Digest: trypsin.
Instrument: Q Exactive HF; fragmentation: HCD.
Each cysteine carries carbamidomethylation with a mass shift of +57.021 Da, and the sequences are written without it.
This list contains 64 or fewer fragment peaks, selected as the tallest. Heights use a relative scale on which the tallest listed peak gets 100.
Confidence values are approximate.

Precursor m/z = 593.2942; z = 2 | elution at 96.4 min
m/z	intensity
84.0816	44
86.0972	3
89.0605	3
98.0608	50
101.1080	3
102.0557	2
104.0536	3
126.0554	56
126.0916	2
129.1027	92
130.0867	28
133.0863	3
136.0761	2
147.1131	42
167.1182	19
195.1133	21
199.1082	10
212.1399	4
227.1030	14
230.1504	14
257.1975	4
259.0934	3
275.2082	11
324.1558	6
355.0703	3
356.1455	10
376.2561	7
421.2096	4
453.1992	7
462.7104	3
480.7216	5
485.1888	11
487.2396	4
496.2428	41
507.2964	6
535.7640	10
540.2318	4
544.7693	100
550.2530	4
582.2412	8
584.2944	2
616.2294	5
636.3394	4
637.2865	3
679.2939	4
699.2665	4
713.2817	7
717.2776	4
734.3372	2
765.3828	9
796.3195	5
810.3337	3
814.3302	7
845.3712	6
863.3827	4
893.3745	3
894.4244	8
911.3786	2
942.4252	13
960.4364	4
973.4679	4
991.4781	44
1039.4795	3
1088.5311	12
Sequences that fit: {"PPPEEEMTKK": "99%"}
Modified residues: none; Cleavages seen: 9 of 9; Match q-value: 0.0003; Observed mass: 1184.574 Da; Residues whose order the peaks leave open: none
Ions assigned:
84.0816	44	imm K-NH3
86.0972	3	unknown
89.0605	3	unknown
98.0608	50	unknown
101.1080	3	imm K
102.0557	2	imm E
104.0536	3	imm M
126.0554	56	unknown
126.0916	2	unknown
129.1027	92	y1-H2O+
130.0867	28	y1-NH3+
133.0863	3	unknown
136.0761	2	unknown
147.1131	42	y1+
167.1182	19	a2+
195.1133	21	b2+
199.1082	10	int PE-CO
212.1399	4	int TK-H2O
227.1030	14	int PE
230.1504	14	int TK
257.1975	4	y2-H2O+
259.0934	3	int EE
275.2082	11	y2+
324.1558	6	int PPE
355.0703	3	unknown
356.1455	10	int PEE
376.2561	7	y3+
421.2096	4	b4+
453.1992	7	int PPEE
462.7104	3	unknown
480.7216	5	unknown
485.1888	11	int PEEE
487.2396	4	y8-H2O++
496.2428	41	y8++
507.2964	6	y4+
535.7640	10	y9-H2O++
540.2318	4	unknown
544.7693	100	y9++
550.2530	4	b5+
582.2412	8	int PPEEE
584.2944	2	parent-H2O++
616.2294	5	int PEEEM
636.3394	4	y5+
637.2865	3	unknown
679.2939	4	b6+
699.2665	4	unknown
713.2817	7	int PPEEEM
717.2776	4	int PEEEMT
734.3372	2	unknown
765.3828	9	y6+
796.3195	5	unknown
810.3337	3	b7+
814.3302	7	unknown
845.3712	6	unknown
863.3827	4	unknown
893.3745	3	b8-H2O+
894.4244	8	y7+
911.3786	2	b8+
942.4252	13	unknown
960.4364	4	unknown
973.4679	4	y8-H2O+
991.4781	44	y8+
1039.4795	3	b9+
1088.5311	12	y9+